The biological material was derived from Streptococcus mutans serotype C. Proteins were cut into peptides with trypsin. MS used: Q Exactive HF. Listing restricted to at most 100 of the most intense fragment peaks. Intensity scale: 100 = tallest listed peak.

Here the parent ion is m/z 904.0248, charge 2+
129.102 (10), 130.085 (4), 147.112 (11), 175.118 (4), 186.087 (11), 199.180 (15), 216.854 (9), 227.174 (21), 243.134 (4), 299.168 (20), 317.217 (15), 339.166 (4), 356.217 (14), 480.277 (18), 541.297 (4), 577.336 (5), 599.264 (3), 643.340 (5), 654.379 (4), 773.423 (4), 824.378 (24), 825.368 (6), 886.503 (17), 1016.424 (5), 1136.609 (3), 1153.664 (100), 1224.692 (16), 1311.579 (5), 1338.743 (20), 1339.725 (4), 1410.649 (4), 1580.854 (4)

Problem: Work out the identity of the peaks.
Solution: 175.118: y1 +R, 773.423: y6, 886.503: y7 +I, 1153.664: y10 +PGI, 577.336: y10++, 1224.692: y11 +A, 1338.743: y12 +N, 227.174: b2 +LL, 356.217: b3 +E, 654.379: b6 +LNA, 199.180: a2, 186.087: internal NA, 243.134: internal LE, 299.168: internal LNA

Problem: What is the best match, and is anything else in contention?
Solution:
  LLELNAPGIIVQNEKR, probability 99%

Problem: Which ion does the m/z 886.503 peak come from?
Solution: The peak at m/z 886.503 comes from y7, that is, the last 7 residues (IVQNEKR), charge 1+.